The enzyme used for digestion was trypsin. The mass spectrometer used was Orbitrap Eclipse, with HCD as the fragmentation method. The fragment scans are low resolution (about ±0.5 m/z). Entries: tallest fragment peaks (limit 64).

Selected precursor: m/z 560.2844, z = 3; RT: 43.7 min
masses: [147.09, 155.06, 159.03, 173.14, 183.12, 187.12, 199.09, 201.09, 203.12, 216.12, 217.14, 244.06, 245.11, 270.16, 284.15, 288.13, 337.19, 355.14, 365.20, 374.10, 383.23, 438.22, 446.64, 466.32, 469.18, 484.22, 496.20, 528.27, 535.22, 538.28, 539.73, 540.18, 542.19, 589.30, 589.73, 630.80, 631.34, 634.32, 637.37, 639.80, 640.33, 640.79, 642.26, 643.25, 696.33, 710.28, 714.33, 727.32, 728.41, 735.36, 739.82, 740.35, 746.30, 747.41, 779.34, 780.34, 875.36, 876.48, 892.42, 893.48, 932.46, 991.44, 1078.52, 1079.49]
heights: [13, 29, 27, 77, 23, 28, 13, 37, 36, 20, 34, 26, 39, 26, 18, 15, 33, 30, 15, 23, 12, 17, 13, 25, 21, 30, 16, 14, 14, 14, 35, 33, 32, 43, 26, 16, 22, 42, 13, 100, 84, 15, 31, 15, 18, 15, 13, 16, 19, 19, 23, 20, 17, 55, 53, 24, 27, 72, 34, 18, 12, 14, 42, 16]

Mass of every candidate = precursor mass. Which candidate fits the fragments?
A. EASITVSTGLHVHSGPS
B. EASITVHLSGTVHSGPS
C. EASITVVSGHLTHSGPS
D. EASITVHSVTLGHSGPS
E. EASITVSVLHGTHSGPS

E.

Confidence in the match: 99%
Marked peaks:
ion	m/z
y(13)(2+)	639.80
a(2)	173.14
y(8)	779.34
y(12)(2+)	589.30
y(11)	1078.52
b(2)	201.09
y(2)	203.12
y(11)(2+)	539.73
y(9)	892.42
y(7)	642.26
y(5)	484.22
b(3)-H2O	270.16
y(8) M+1	780.34
y(15)(2+)	739.82
b(2)-H2O	183.12
y(9) M+1	893.48
y(14)(2+)	696.33
y(13)-H2O(2+)	630.80
y(11) M+1	1079.49
y(10)(2+)	496.20
b(14)(2+)	710.28
b(3)	288.13
y(7) M+1	643.25
y(10)	991.44
y(9)(2+)	446.64
b(4)-H2O	383.23